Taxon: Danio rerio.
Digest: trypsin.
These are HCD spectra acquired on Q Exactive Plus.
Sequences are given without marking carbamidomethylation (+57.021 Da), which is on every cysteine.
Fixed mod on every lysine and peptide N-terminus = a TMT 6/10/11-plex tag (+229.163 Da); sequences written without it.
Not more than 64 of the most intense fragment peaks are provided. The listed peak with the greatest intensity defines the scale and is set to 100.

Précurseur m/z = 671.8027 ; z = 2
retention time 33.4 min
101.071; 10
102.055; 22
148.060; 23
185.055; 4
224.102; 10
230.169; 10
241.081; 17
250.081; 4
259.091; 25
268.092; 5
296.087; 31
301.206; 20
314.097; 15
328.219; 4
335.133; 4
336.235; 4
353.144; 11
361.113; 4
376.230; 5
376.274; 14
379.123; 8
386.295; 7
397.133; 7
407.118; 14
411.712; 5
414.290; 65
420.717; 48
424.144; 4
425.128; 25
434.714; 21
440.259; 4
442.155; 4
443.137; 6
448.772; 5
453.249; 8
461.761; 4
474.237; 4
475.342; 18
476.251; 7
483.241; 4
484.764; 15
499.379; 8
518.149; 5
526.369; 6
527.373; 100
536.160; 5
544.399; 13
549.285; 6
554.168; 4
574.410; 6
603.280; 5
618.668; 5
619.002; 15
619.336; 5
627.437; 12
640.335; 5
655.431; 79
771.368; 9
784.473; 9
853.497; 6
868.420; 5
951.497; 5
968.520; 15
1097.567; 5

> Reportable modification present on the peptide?
Yes, list phosphorylation on S6.

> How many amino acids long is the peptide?
Residue count: 9.

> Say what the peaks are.
- y1, 148.060
- b1, 301.206
- b2, 414.290
- b3, 527.373
- b4, 655.431
- b5, 784.473
- y2-H2O, 259.091
- b6-H3PO4, 853.497
- b7-H3PO4, 968.520
- b8-H3PO4, 1097.567
- a2, 386.295
- a3, 499.379
- a4, 627.437
- immonium Q, 101.071
- immonium E, 102.055
- tag ion, 230.169

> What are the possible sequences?
ALLQES[Phospho]DEE (0.99)

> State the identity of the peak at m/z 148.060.
The identity of the m/z 148.060 peak is y1: the last residue (E), charge 1+.

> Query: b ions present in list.
b1, b2, b3, b4 and b5.

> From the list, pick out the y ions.
y1.

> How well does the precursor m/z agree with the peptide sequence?
The m/z calculates to 671.8025, so the error is +0.3 ppm.